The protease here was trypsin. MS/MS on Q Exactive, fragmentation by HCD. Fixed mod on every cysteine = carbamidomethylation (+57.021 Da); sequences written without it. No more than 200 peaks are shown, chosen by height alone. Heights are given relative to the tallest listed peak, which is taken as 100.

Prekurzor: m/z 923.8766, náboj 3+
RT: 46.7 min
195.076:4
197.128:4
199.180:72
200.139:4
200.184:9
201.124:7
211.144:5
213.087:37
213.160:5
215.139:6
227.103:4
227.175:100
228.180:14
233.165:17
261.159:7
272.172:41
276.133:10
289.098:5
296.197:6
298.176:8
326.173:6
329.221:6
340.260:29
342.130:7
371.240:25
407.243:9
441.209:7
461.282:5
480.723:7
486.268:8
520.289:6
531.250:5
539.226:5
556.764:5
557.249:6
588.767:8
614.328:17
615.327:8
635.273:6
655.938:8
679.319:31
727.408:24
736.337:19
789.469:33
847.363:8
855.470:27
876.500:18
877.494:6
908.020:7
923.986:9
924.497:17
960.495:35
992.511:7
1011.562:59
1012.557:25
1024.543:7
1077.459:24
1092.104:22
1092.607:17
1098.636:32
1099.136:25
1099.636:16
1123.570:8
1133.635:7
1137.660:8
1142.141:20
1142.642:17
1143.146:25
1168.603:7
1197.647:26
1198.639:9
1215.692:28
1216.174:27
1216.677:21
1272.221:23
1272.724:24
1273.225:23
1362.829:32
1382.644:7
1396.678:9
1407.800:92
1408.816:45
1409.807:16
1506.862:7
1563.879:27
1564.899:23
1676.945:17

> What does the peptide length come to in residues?
Peptide length = 26 residues.

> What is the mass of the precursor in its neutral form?
The expression (m/z − 1.00728) × 3 evaluates to 2768.608 Da.

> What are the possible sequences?
LLLFSPSVVHLGVPLSVGVQLQDVPR
Certainty: 99%
Other candidates: n/a

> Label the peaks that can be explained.
- 197.128: VP internal
- 199.180: a(2)
- 200.184: a(2) isotope
- 201.124: LS internal
- 211.144: PL internal
- 227.175: b(2)
- 228.180: b(2) isotope
- 233.165: LF-CO internal
- 261.159: LF internal
- 272.172: y(2)
- 298.176: PLS internal
- 340.260: b(3)
- 371.240: y(3)
- 407.243: VHLG internal
- 486.268: y(4)
- 520.289: PSVVH internal
- 614.328: y(5)
- 615.327: y(5) isotope
- 727.408: y(6)
- 855.470: y(7)
- 1011.562: y(9)
- 1012.557: y(9) isotope
- 1098.636: y(21)++
- 1099.136: y(21)++ isotope
- 1099.636: y(21)++ 2nd isotope
- 1133.635: y(22)-NH3++
- 1142.141: y(22)++
- 1142.642: y(22)++ isotope
- 1143.146: y(22)++ 2nd isotope
- 1197.647: y(11)
- 1215.692: y(23)++
- 1272.221: y(24)++
- 1272.724: y(24)++ isotope
- 1273.225: y(24)++ 2nd isotope
- 1362.829: b(13)
- 1407.800: y(13)
- 1506.862: y(14)
- 1563.879: y(15)
- 1676.945: y(16)

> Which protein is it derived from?
Complement C4-A (C4A, P0C0L4), residues 23 to 48; it is shared, with other genes numbering 1.